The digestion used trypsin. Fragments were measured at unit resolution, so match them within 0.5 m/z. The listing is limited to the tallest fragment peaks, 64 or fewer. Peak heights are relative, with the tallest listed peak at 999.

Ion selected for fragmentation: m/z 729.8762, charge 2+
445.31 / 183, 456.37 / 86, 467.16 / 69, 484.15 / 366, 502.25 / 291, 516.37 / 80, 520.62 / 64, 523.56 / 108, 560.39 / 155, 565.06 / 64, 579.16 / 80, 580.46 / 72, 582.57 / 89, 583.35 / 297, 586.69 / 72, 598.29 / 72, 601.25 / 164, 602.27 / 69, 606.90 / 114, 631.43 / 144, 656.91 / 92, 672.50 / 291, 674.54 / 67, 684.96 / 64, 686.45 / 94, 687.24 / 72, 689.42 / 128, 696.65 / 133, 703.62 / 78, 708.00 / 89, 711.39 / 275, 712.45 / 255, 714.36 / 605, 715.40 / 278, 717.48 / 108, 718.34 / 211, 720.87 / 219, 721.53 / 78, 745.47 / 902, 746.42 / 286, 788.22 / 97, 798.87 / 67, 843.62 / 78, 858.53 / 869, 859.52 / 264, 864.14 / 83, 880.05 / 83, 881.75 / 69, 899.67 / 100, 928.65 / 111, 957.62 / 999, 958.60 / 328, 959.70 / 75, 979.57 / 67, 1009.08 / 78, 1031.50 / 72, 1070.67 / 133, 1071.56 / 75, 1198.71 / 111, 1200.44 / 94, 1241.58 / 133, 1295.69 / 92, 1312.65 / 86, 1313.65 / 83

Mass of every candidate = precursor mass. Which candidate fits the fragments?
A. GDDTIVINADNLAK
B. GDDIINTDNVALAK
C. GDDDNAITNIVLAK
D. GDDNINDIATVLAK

A, GDDTIVINADNLAK. The matched b and y ions number 14 for A, 4 for B, 3 for C and 6 for D.

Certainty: 99%
Fragment assignments:
m/z 957.62: y9
m/z 745.47: y7
m/z 858.53: y8
m/z 714.36: b7
m/z 484.15: b5-H2O
m/z 958.60: y9 isotope
m/z 583.35: b6-H2O
m/z 502.25: b5
m/z 746.42: y7 isotope
m/z 715.40: b7 isotope
m/z 859.52: y8 isotope
m/z 720.87: p-H2O^2
m/z 445.31: y4
m/z 601.25: b6
m/z 560.39: y5
m/z 631.43: y6
m/z 1070.67: y10
m/z 1241.58: b12
m/z 686.45: a7
m/z 1295.69: b13-NH3
m/z 1312.65: b13
m/z 1313.65: b13 isotope
m/z 1071.56: y10 isotope
m/z 602.27: b6 isotope